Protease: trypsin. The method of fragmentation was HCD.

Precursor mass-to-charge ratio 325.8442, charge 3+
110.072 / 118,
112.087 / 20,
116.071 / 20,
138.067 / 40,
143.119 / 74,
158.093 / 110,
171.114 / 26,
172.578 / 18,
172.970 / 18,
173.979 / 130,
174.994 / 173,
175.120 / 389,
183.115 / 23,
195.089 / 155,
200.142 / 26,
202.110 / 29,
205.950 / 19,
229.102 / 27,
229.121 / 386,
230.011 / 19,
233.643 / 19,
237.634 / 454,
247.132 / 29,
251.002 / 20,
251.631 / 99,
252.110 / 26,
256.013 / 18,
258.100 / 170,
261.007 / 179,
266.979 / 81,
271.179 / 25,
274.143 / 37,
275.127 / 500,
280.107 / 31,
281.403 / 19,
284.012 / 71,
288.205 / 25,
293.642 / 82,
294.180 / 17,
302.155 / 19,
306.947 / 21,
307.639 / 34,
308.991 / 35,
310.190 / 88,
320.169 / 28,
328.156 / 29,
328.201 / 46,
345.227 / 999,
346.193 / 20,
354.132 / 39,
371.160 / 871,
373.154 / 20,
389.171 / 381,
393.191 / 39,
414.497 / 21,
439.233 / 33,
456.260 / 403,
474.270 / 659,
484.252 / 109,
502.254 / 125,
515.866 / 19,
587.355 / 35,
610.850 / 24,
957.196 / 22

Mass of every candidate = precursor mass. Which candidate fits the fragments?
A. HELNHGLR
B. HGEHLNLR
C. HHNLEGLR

HHNLEGLR (C). Tally of matched b and y ions: 3 for A, 3 for B and 12 for C.

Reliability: 0.99
Peak identities:
175.120 → y1
288.205 → y2
345.227 → y3
474.270 → y4
587.355 → y5
294.180 → y5^2
275.127 → b2
138.067 → b2^2
389.171 → b3
195.089 → b3^2
502.254 → b4
251.631 → b4^2
158.093 → y1-17
271.179 → y2-17
328.201 → y3-17
456.260 → y4-18
371.160 → b3-18
307.639 → b5-17^2
247.132 → a2
320.169 → precursor-17^3
143.119 → int(GL-28)
171.114 → int(GL)
252.110 → int(HN)
110.072 → Imm-H
112.087 → Imm-R-17